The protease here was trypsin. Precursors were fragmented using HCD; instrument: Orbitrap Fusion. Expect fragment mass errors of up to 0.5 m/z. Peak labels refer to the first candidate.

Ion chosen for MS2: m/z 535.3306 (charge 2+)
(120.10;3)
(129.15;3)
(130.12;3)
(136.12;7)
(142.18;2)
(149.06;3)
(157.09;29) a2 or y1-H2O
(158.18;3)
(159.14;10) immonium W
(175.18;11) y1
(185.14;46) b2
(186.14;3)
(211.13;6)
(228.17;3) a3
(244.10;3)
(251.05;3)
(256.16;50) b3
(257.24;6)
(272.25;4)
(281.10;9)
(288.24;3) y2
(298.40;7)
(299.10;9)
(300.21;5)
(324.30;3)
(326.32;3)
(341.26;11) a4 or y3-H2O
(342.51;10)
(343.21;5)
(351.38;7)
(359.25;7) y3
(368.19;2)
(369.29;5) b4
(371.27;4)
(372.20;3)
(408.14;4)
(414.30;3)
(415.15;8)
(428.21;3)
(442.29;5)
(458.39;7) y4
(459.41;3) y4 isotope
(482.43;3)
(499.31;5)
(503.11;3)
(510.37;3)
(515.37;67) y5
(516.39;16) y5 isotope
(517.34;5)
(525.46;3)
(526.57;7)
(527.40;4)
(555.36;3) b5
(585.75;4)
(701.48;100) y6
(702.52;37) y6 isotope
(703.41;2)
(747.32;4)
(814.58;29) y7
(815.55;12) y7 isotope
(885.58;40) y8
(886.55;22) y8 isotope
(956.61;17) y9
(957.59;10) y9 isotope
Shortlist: {"LAALWGVALR": "very strong, 99%"}
Formula: C51H84N14O11 | Monoisotopic mass: 1068.6444 Da | Explained intensity: 75% | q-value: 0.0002 | Observed mass: 1068.647 Da | Stretches of unproven order: none